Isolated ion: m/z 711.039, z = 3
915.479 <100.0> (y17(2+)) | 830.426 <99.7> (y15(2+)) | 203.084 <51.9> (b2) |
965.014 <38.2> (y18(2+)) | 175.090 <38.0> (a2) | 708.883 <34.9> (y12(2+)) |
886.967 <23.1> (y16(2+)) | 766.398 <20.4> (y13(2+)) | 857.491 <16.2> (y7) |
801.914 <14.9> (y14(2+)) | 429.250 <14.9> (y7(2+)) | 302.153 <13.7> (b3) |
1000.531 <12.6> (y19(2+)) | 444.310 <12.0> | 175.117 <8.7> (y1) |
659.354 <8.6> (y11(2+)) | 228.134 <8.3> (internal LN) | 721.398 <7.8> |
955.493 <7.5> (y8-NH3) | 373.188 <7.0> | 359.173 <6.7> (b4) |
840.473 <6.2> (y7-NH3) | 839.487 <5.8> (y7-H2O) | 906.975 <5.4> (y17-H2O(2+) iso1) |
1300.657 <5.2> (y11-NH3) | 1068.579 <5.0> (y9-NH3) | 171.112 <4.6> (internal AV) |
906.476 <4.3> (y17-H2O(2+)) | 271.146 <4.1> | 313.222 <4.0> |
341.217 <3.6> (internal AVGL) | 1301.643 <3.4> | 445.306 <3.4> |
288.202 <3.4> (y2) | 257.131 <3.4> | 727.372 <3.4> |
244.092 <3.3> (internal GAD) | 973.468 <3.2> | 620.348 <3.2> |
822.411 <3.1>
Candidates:
* MAVGLGADVTMIDLNADRLR: 99%
Elemental formula: C89H155N27O29S2
Calculated mass: 2130.0925 Da
Matched intensity: 91%
Backbone bonds with an ion: 12 of 19
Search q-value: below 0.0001
Protein match: Alanine dehydrogenase (BATR1942_13785, A0ABM5M0W5)
Location: 184-203
Precursor neutral mass: 2130.095 Da

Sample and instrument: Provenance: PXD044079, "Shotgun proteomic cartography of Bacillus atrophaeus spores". Sample organism: Bacillus atrophaeus ATCC 9372. The sample: strain: ATCC 9372; material: spores; extract: SDS-PAGE single band, trypsin digest. Digestion of the proteins employed trypsin. Note that the instrument was Q Exactive HF.